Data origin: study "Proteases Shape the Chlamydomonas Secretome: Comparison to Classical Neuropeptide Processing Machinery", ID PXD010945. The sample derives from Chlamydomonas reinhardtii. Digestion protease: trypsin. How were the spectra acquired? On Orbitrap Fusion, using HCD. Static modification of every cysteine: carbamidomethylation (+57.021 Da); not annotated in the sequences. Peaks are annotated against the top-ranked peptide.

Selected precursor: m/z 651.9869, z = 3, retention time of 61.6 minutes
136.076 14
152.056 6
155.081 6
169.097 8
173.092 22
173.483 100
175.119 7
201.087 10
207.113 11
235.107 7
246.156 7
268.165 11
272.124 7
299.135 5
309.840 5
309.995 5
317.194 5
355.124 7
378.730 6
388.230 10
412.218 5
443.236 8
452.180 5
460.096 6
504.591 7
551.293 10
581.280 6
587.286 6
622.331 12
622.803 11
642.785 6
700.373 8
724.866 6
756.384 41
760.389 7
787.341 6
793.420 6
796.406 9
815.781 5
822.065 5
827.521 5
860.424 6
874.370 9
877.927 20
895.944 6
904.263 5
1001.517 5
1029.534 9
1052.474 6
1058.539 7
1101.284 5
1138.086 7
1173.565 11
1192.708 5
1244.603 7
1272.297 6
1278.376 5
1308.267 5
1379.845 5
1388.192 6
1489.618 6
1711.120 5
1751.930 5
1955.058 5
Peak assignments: Y immonium = 136.08; a2 = 173.09; y1 = 175.12; b2 = 201.09; internal PAV = 268.17; b4-NH3 = 355.12; y11(2+) = 587.29; y12(2+) = 622.80; y15(2+) = 756.38; y7 = 793.42; y9 = 1001.52; y10 = 1058.54; y11 = 1173.57; y12 = 1244.60
Proposed peptides:
  AENGAPAVAN[Deamidated]GHADLVAYGR (confidence 90%)
Modified residues: deamidation on N10 | Theoretical neutral mass: 1952.9341 Da | Mass error: +2.5 ppm | Backbone bonds with an ion: 8 of 19 | Taxon: Chlamydomonas reinhardtii | Measured neutral mass: 1952.939 Da | Order not fixed by the main ion series: A1-E2, N3-A5, P6-V8, H12-A13, D14-G19